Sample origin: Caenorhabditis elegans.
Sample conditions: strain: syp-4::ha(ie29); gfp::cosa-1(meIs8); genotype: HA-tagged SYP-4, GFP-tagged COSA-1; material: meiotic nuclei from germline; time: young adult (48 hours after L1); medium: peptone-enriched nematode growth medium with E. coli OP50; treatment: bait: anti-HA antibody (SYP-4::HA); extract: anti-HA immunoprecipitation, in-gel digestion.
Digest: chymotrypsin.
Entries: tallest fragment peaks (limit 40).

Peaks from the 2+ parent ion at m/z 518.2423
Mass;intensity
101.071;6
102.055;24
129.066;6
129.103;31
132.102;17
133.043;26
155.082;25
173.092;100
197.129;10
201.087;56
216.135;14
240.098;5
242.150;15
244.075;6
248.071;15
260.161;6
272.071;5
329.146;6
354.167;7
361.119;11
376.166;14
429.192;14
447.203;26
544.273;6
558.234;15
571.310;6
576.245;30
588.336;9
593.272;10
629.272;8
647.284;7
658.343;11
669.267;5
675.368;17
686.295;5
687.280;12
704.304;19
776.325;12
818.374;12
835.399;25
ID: AEC[Carbamidomethyl]SKAEQL
Probability: 99%
Chemical formula: C41H70N12O17S
Calculated monoisotopic mass: 1034.4703 Da
Error: -0.2 ppm
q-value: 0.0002
Peak assignments: imm. Q (101.071), imm. E (102.055), y1 (132.102), imm. C(cam) (133.043), a2 (173.092), b2 (201.087), internal SK (216.135), y2-H2O (242.150), internal C[Carbamidomethyl]S (248.071), y2 (260.161), internal AEQ (329.146), b3 (361.119), internal C[Carbamidomethyl]SK (376.166), internal C[Carbamidomethyl]SKA (447.203), b5-H2O (558.234), y5-NH3 (571.310), b5 (576.245), y5 (588.336), b6-H2O (629.272), b6 (647.284), y6-NH3 (658.343), y6 (675.368), b7 (776.325), y7-NH3 (818.374), y7 (835.399)